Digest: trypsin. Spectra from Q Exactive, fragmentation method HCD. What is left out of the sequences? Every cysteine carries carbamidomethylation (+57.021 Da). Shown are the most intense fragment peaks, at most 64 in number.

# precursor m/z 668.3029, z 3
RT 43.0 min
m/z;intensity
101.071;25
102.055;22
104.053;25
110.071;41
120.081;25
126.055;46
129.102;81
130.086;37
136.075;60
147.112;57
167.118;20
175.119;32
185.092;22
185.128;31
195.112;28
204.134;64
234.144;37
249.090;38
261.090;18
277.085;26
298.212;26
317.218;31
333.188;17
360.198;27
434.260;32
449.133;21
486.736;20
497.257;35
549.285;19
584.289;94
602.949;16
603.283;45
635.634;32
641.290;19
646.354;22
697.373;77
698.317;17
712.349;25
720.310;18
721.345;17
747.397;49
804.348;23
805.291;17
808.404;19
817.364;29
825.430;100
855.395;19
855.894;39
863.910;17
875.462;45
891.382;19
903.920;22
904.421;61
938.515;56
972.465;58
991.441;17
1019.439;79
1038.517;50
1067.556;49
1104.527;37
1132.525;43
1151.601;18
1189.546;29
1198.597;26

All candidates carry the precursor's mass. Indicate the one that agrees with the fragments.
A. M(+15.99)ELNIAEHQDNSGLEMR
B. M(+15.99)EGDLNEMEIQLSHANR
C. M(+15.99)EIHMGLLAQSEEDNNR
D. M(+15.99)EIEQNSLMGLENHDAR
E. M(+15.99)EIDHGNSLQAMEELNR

The answer is B. The matched b and y ions number 4 for A, 13 for B, 3 for C, 3 for D and 3 for E.

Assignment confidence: confident
Identified fragments: 101.071 -> imm. Q, 102.055 -> imm. E, 104.053 -> imm. M, 110.071 -> imm. H, 175.119 -> y1+, 249.090 -> a2+, 277.085 -> b2+, 360.198 -> y3+, 449.133 -> b4+, 497.257 -> y4+, 584.289 -> y5+, 697.373 -> y6+, 721.345 -> y12++, 808.404 -> y7-NH3+, 825.430 -> y7+, 855.395 -> y15-NH3++, 855.894 -> y15-NH3++ isotope, 863.910 -> y15++, 938.515 -> y8+, 1067.556 -> y9+, 1198.597 -> y10+